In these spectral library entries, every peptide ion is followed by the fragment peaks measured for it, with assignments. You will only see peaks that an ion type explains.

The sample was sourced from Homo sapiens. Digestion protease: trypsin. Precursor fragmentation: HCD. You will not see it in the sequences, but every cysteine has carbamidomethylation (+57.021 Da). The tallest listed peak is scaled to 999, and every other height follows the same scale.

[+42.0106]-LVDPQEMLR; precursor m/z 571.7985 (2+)
mass=128.107;height=999[a1] mass=158.092;height=26[y1-NH3] mass=175.119;height=188[y1] mass=227.176;height=573[a2] mass=237.160;height=67[b2-H2O] mass=255.171;height=93[b2] mass=288.205;height=31[y2] mass=341.148;height=19[int. DPQ] mass=355.162;height=77[int. PQE] mass=370.198;height=79[b3]
mass=378.692;height=36[y6-NH3++] mass=387.203;height=194[y6++] mass=419.243;height=79[y3] mass=486.203;height=53[int. PQEM]
Posterior probability: 0.99

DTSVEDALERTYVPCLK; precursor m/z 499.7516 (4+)
mass=102.056;height=352[imm. E] mass=129.103;height=547[y1-H2O] mass=130.087;height=420[y1-NH3] mass=133.043;height=71[imm. C(cam)] mass=136.076;height=922[imm. Y] mass=147.114;height=644[y1] mass=189.088;height=303[a2] mass=217.083;height=244[b2] mass=259.145;height=288[y4++] mass=260.198;height=222[y2]
mass=286.105;height=318[b3-H2O] mass=371.177;height=92[int. PCL] mass=385.169;height=184[b4-H2O] mass=420.232;height=167[y3] mass=517.283;height=999[y4] mass=583.311;height=338[y9++] mass=639.851;height=374[y10++] mass=640.350;height=385[y10++ iso1] mass=675.364;height=208[y11++] mass=732.880;height=177[y12++]
mass=797.398;height=239[y13++]
Posterior probability: 0.99